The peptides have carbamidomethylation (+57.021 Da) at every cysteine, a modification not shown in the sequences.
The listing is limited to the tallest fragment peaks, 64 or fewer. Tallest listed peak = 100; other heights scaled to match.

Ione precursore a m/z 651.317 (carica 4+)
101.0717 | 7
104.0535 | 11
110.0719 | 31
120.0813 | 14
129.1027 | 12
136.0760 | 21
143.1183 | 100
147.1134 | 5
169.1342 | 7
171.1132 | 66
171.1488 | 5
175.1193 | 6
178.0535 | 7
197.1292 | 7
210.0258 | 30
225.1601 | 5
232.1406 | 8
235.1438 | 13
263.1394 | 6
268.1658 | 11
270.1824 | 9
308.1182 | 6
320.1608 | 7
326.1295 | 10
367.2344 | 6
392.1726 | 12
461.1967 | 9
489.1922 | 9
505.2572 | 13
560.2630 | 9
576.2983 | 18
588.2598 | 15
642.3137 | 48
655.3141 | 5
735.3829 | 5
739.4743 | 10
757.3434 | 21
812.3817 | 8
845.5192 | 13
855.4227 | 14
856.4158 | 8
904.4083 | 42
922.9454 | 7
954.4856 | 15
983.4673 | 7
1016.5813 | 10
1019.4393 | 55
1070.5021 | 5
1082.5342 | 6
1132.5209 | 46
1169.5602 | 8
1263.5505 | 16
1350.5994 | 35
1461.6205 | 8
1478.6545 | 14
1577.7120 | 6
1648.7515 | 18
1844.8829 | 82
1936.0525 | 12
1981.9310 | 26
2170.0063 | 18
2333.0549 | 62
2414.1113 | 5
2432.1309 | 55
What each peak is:
ion	m/z
y1	175.1193
y2	232.1406
y3	392.1726
y4	505.2572
y5	642.3137
y6	757.3434
y7	904.4083
y8	1019.4393
y9	1132.5209
y10	1263.5505
y11	1350.5994
y12	1478.6545
y13	1577.7120
y14	1648.7515
y16	1844.8829
y16++	922.9454
y17	1981.9310
y19	2170.0063
y20	2333.0549
y21	2432.1309
b2	171.1132
b3	270.1824
b8	855.4227
b9	954.4856
y12-NH3	1461.6205
y21-H2O	2414.1113
a2	143.1183
internal PV-CO	169.1342
internal PV	197.1292
internal VY-CO	235.1438
internal VY	263.1394
internal PVA	268.1658
internal VYG	320.1608
internal GMH	326.1295
internal PVAV	367.2344
internal YGMH	489.1922
imm Q	101.0717
imm M	104.0535
imm H	110.0719
imm F	120.0813
imm Y	136.0760
Call: AVVYGMHPVAVQSMLDFDHLCGR (confident, 99%)
Mods: only the fixed ones
Theoretical neutral mass: 2601.2291 Da
Share of listed intensity explained: 82%
Observed mass: 2601.239 Da

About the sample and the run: Sample organism: Acanthamoeba castellanii str. Neff. Experimental condition: strain: Neff; material: purified mature cyst walls. For digestion, trypsin was used.